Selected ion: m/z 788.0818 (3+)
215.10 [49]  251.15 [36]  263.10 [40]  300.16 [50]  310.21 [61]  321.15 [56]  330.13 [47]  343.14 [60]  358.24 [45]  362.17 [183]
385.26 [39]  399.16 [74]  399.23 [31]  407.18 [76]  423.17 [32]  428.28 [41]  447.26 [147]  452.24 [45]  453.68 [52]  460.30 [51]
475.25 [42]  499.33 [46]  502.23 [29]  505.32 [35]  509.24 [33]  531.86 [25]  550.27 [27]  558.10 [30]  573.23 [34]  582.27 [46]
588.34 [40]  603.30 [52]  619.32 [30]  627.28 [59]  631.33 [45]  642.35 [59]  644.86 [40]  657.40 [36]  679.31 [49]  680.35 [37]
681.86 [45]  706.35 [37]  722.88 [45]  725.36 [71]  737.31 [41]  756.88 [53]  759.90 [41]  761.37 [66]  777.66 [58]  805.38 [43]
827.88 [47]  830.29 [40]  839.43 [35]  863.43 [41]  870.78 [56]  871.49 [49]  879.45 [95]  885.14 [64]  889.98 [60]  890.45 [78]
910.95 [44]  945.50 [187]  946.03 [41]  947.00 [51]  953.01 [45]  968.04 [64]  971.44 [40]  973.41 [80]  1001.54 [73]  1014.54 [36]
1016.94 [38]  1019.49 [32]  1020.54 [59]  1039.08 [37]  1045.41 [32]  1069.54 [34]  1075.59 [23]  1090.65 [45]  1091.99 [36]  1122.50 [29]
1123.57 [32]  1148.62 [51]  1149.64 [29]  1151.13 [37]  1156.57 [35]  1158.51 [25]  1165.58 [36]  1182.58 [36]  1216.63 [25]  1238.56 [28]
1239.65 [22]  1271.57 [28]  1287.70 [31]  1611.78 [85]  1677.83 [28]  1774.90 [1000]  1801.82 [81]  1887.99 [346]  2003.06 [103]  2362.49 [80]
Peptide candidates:
* VDFILPMNFHMTGELLQKTK: 75%
Precursor neutral mass: 2361.224 Da
Interpreted peaks:
- 1148.62: y10
- 1677.83: y14
- 839.43: y14++
- 1774.90: y15
- 1887.99: y16
- 215.10: b2
- 362.17: b3
- 475.25: b4
- 588.34: b5
- 358.24: y3-H2O
- 879.45: y15-NH3++
- 1123.57: y19-NH3++
- 447.26: a4
- 300.16: internal GEL
- 343.14: internal PMN

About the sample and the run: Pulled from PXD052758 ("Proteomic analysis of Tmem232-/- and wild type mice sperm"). Sample from Mus musculus. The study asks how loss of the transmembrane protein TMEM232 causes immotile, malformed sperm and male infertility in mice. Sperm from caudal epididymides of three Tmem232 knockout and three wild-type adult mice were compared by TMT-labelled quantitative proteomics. Sample details: material: sperm from caudal epididymis; time: 8 weeks old; multiplexed genotypes: Tmem232 knockout and wild type. Digestion protease: trypsin. Mass spectrometer used: timsTOF Pro. Fragment peaks have been charge-reduced to 1+ wherever their charge could be determined.